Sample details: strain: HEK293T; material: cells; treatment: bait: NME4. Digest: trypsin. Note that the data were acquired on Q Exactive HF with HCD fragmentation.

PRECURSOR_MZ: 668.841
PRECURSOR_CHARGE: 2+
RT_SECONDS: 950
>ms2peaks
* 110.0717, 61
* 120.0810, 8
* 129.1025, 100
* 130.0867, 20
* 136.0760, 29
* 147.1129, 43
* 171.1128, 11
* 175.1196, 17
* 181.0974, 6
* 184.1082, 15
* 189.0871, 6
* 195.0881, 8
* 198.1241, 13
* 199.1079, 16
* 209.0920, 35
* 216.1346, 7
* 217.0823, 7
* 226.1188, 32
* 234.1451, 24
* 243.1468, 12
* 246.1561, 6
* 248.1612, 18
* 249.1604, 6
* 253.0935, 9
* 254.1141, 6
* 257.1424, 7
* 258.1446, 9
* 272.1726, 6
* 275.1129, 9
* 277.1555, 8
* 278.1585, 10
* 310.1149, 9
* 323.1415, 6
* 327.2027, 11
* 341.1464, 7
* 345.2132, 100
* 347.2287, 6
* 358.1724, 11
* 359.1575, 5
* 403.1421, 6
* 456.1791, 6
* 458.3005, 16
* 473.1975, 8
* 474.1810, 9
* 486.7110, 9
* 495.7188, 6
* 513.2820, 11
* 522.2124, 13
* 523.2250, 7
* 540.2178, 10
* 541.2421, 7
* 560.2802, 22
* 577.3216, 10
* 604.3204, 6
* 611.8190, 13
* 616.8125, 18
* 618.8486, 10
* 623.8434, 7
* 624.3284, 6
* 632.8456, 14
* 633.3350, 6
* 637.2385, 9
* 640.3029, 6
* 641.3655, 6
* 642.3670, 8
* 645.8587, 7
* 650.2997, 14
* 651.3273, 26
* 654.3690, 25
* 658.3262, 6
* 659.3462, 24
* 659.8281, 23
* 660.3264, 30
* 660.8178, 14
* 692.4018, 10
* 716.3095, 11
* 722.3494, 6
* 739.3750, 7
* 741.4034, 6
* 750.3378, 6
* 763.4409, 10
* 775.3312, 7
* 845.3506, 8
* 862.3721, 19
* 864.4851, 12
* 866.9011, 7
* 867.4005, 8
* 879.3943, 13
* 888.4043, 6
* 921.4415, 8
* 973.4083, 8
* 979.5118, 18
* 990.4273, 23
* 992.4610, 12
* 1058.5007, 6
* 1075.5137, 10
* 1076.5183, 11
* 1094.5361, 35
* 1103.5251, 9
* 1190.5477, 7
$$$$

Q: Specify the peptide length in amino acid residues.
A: The peptide has 12 residues.

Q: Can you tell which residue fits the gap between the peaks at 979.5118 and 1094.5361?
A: A residue mass of 115.0269, that of aspartate (D), matches the observed gap of 115.0243.

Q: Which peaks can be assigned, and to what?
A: 147.11 (y(1) +K), 248.16 (y(2) +T), 345.21 (y(3) +P), 458.30 (y(4) +L), 692.40 (y(6) +AY), 763.44 (y(7) +A), 864.49 (y(8) +T), 979.51 (y(9) +D), 1094.54 (y(10) +D), 611.82 (y(11)^2 +K), 243.15 (b(2) +NK), 358.17 (b(3) +D), 473.20 (b(4) +D), 323.14 (b(6)^2 +TA), 716.31 (b(7) +A), 879.39 (b(8) +Y), 992.46 (b(9) +L), 1190.55 (b(11) +PT), 129.10 (y(1)-18), 130.09 (y(1)-17), 327.20 (y(3)-18), 1076.52 (y(10)-18), 226.12 (b(2)-17), 341.15 (b(3)-17), 456.18 (b(4)-17), 862.37 (b(8)-17), 659.83 (precursor-18^2), 660.33 (precursor-17^2), 359.16 (int(KDD)), 136.08 (Y immonium)

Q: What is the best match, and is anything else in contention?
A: NKDDTAAYLPTK
Match confidence: 99%
Close rivals: nothing close

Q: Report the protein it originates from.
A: HEAT repeat-containing protein 5B (HEATR5B, Q9P2D3), residues 101 to 112.